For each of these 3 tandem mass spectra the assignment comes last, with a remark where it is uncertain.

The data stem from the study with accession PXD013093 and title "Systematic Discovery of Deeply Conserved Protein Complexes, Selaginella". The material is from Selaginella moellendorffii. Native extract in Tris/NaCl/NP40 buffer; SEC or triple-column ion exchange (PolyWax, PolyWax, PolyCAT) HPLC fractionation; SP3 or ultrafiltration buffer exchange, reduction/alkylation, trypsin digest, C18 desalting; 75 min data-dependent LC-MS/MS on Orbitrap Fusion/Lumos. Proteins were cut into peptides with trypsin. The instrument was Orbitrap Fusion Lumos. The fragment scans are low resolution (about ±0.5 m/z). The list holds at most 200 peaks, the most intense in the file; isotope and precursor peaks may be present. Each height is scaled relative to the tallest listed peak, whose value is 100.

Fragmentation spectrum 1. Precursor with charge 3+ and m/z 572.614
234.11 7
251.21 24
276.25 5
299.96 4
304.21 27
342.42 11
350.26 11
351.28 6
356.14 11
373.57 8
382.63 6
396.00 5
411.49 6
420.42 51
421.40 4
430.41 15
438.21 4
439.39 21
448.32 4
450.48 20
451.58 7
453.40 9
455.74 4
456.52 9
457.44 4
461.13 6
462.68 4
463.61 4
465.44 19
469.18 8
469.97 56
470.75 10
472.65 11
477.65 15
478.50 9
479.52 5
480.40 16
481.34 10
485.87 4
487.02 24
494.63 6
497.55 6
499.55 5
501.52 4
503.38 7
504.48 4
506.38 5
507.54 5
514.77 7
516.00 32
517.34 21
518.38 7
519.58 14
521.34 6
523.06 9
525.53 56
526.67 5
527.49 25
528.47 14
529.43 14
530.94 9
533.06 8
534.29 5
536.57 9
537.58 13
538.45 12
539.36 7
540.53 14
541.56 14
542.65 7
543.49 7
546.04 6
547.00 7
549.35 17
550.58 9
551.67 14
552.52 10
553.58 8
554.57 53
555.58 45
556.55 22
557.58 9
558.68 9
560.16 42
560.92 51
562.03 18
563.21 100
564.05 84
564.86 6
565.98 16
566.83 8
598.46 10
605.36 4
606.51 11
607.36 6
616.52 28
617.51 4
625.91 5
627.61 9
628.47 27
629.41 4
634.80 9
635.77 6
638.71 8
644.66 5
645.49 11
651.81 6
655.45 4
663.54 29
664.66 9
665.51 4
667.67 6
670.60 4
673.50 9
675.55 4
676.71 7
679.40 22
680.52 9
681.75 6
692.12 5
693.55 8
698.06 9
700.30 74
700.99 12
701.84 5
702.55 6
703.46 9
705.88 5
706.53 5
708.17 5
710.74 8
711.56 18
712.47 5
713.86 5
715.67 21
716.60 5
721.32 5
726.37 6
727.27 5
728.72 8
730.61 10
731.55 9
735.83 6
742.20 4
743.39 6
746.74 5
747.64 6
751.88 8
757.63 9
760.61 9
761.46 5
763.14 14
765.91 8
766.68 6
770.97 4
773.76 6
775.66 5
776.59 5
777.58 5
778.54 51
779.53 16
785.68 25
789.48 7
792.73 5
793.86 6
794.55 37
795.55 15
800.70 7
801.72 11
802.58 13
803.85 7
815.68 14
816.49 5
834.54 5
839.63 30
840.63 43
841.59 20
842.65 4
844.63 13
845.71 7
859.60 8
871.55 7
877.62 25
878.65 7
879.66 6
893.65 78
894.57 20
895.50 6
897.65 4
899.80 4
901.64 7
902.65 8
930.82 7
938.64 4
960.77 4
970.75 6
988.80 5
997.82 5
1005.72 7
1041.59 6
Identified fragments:
y2	276.25
b7(2+)	420.42
y9(2+)	439.39
y4	448.32
b8(2+)	469.97
b9(2+)	527.49
y5	549.35
y11(2+)	560.16
b5	598.46
y6	606.51
y7	663.54
y7 M+1	664.66
y13(2+)	698.06
b6	711.56
b6 M+1	712.47
y8	778.54
y8 M+1	779.53
b15(2+)	785.68
b7	839.63
y9	877.62
y9 M+1	878.65
b8	938.64
y10	1005.72
Peptide matches: {"AHLM(+15.99)EIQVN(+0.98)GGTTAEK": "98%"}

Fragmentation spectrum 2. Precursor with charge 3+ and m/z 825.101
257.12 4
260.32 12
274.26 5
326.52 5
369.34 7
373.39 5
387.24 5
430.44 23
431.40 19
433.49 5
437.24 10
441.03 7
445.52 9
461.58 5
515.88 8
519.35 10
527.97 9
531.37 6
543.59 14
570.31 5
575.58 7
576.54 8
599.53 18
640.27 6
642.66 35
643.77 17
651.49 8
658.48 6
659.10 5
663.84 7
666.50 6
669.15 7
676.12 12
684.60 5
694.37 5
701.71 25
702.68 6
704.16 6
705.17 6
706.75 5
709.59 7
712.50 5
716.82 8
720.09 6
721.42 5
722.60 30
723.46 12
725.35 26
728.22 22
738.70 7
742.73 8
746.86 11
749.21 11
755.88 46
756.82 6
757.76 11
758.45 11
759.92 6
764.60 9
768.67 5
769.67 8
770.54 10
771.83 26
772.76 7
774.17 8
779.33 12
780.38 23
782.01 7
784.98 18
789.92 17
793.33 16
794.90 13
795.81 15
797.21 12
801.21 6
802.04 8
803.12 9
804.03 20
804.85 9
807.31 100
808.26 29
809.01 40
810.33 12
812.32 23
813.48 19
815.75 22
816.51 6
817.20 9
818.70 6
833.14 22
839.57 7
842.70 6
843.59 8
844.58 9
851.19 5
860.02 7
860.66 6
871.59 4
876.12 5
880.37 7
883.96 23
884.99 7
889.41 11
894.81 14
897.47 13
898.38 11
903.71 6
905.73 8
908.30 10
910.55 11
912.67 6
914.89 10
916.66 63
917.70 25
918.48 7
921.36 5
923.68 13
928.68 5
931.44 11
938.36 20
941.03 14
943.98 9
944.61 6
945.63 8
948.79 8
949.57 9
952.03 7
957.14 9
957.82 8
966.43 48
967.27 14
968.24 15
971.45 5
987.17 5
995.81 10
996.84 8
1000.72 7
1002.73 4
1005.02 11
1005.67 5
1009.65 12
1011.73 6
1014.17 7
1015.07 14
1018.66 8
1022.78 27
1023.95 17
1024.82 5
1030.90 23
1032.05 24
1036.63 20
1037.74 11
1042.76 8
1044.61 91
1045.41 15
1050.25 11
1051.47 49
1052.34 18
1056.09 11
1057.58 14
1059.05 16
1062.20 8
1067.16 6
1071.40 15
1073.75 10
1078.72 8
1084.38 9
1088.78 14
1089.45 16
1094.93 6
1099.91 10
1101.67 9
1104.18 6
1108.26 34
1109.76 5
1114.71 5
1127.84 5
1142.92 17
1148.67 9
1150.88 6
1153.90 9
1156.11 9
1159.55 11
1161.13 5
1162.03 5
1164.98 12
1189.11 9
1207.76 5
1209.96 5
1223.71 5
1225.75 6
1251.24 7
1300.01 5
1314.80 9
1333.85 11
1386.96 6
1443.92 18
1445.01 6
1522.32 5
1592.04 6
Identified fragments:
y2	260.32
y3	373.39
y4	430.44
y5	543.59
y6	642.66
y6 M+1	643.77
b14(2+)	722.60
y7	755.88
y7 M+1	756.82
b8-H2O	764.60
y14(2+)	803.12
y8	883.96
y8 M+1	884.99
b17(2+)	916.66
b18(2+)	966.43
b19(2+)	1022.78
y9	1030.90
y19(2+)	1044.61
b20(2+)	1051.47
y10-NH3 or y21-H2O(2+)	1142.92
b13	1314.80
b14	1443.92
b14 M+1	1445.01
Peptide matches: {"NGTLPDPSSTTN(+0.98)QEFQIVLGILK": "55%", "NGTLPDPSSTTNQ(+0.98)EFQIVLGILK": "25%", "N(+0.98)GTLPDPSSTTNQEFQIVLGILK": "15%"}

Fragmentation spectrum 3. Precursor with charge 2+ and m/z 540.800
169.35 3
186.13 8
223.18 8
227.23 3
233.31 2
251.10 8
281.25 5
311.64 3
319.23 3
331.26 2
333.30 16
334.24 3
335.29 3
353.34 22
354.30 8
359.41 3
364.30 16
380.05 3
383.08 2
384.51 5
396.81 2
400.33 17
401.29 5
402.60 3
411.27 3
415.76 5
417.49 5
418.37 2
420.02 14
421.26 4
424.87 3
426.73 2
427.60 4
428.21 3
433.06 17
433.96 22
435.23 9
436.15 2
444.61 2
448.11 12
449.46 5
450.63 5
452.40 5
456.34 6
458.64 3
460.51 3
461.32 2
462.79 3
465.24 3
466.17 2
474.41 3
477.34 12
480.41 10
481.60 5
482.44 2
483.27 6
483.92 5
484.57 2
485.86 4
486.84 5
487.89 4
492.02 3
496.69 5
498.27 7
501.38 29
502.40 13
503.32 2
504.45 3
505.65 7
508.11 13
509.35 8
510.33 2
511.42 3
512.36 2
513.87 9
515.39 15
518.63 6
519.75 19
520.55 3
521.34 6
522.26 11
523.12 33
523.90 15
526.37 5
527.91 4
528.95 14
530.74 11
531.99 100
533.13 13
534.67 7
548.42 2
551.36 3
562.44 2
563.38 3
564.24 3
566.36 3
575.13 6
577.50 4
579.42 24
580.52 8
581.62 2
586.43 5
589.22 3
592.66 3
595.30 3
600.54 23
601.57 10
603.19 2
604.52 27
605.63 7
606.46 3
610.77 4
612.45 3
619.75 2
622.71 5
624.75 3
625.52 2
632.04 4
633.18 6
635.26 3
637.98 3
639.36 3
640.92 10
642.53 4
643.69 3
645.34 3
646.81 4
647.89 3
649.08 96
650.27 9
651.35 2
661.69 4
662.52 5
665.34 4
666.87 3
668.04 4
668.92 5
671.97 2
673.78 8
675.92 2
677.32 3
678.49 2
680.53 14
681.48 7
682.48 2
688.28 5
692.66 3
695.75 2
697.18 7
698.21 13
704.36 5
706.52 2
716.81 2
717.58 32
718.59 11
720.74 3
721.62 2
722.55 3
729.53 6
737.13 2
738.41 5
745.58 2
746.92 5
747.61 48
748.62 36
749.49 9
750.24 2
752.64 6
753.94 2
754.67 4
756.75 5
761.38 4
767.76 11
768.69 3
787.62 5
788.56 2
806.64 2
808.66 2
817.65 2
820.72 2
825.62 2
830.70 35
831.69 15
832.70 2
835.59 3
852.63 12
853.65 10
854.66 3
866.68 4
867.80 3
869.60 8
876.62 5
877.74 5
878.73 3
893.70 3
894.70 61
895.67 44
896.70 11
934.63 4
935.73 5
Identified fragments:
b3	333.30
y4	400.33
y4 M+1	401.29
y8(2+)	448.11
a4	452.40
b4	480.41
y5	501.38
b5-NH3	562.44
b5	579.42
b5 M+1	580.52
y6	600.54
y6 M+1	601.57
b6-H2O	662.52
b6	680.53
b6 M+1	681.48
y7	747.61
y8	894.70
y8 M+1	895.67
Peptide matches: {"GQFFVTPVGK with an M+1 precursor": "99%"}